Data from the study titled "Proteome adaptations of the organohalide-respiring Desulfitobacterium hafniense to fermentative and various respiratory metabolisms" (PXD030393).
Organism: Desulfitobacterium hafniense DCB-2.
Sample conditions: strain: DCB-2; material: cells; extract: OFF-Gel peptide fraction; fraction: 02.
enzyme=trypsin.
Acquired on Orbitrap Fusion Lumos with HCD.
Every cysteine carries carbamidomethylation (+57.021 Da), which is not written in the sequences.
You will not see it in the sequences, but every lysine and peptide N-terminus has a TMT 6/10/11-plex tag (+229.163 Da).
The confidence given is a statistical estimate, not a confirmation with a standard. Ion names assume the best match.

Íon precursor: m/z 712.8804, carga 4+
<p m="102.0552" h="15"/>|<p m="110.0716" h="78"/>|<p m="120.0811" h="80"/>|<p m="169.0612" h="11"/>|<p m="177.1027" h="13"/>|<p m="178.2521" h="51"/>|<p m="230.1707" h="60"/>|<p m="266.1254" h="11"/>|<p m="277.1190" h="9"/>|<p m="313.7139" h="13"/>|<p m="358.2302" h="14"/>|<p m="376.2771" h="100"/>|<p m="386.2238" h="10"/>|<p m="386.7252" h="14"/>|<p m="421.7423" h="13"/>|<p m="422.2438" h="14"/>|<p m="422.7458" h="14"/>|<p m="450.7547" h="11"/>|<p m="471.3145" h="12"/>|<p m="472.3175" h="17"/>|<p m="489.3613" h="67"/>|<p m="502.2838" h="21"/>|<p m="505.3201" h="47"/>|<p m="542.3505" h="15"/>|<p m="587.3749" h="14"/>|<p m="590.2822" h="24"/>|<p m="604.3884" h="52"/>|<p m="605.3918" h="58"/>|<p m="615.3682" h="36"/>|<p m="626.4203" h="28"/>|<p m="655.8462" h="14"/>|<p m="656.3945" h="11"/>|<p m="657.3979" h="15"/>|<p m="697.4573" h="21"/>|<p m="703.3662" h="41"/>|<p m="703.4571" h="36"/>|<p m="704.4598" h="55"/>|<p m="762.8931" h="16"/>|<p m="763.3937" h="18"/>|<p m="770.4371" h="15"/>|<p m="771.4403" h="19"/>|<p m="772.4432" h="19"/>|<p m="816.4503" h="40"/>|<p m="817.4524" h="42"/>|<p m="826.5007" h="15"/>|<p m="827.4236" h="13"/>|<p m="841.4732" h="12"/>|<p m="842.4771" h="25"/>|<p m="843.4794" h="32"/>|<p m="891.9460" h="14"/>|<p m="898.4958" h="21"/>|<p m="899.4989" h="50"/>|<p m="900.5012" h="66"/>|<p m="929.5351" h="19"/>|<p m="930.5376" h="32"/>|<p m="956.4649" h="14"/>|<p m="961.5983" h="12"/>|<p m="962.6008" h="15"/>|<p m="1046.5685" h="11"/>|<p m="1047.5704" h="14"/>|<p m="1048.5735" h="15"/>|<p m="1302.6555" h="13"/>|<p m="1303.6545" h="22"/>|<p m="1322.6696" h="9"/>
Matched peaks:
mz,ion
376.2771,y1 +K
489.3613,y2 +L
626.4203,y3 +H
313.7139,y3++
697.4573,y4 +A
826.5007,y5 +E
590.2822,b3 +ACE
703.3662,b4 +L
816.4503,b5 +L
929.5351,b6 +I
102.0552,imm. E
110.0716,imm. H
230.1707,whole tag
817.4524,b5 isotope
Match: ACELLIHQDVDQEELEAHLK
Probability correct: 99%
Next best: nothing close
PTMs: only the fixed ones; Molecular formula: C118[13C]8H204N30[15N]2O40S; Calculated monoisotopic mass: 2847.4842 Da; Error: +2.9 ppm; Cleavages seen: 9 of 19; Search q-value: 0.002; Taxon: Desulfitobacterium hafniense; Observed mass: 2847.492 Da; Order taken from the database: A1-E3, H7-L15
Likely co-fragmented peptide: QIANNAGFEGSIVVEK, charge 3, m/z 712.07; its peaks: b2 471.3145, y2 505.3201, b3 542.3505, y3 604.3884, b4 656.3945, y4 703.4571, b5 770.4371, b6 841.4732, b7 898.4958